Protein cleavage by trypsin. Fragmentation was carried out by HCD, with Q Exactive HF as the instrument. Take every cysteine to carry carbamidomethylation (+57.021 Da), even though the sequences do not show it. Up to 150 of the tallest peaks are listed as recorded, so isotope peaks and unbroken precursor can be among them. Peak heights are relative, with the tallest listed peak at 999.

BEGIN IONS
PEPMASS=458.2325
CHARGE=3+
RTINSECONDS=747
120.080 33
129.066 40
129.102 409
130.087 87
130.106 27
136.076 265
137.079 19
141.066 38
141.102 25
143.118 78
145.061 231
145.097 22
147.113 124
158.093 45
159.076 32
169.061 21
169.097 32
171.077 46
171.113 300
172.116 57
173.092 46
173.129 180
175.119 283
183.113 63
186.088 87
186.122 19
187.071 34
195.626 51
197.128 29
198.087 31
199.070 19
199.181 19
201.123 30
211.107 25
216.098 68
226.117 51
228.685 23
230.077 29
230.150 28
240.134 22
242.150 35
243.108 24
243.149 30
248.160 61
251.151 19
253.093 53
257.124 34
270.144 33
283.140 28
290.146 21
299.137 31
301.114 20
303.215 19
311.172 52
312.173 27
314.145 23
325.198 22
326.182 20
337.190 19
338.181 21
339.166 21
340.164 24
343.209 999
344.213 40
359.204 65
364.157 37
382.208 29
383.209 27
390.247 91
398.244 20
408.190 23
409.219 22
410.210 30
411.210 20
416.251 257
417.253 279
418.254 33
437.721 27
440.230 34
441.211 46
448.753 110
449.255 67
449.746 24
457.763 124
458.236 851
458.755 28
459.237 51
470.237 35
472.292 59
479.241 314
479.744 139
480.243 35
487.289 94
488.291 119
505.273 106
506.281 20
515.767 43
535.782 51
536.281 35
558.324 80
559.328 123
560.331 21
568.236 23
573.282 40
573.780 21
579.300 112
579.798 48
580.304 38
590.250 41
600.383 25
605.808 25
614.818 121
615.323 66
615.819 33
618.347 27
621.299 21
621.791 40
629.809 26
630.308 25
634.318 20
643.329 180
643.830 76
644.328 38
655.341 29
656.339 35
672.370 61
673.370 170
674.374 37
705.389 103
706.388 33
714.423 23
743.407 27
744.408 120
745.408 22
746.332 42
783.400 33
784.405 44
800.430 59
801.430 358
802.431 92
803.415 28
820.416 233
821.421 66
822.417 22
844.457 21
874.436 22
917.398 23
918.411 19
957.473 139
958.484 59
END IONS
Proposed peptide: SGASIHDSIDSKR
Conf.: high, 99%
Mass error: +1.0 ppm
Cleavages seen: 11 of 12
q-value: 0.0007
Residues the ladder does not order: S8-I9
Fragment assignments: 145.06 b2 | 158.09 y1-17 | 175.12 y1 | 195.63 y3^2 | 198.09 b3-18 | 216.10 b3 | 303.22 y2 | 338.18 int SIH | 390.25 y3 | 409.22 int ASIH | 470.24 y8-18^2 | 479.24 y8^2 | 479.74 y8^2 isotope | 480.24 y8^2 2nd isotope | 505.27 y4 | 506.28 y4 isotope | 535.78 y9^2 | 536.28 y9^2 isotope | 579.30 y10^2 | 579.80 y10^2 isotope | 580.30 y10^2 2nd isotope | 605.81 y11-18^2 | 614.82 y11^2 | 615.32 y11^2 isotope | 615.82 y11^2 2nd isotope | 634.32 y12-18^2 | 643.33 y12^2 | 643.83 y12^2 isotope | 644.33 y12^2 2nd isotope | 705.39 y6 | 706.39 y6 isotope | 820.42 y7 | 821.42 y7 isotope | 822.42 y7 2nd isotope | 957.47 y8 | 958.48 y8 isotope
Likely also present: LGANAAPATK/2 at m/z 457.26, with 147.11 y1 | 171.11 b2 | 242.15 b3 | 248.16 y2 | 416.25 y4 | 487.29 y5 | 558.32 y6 | 672.37 y7 | 743.41 y8 | 800.43 y9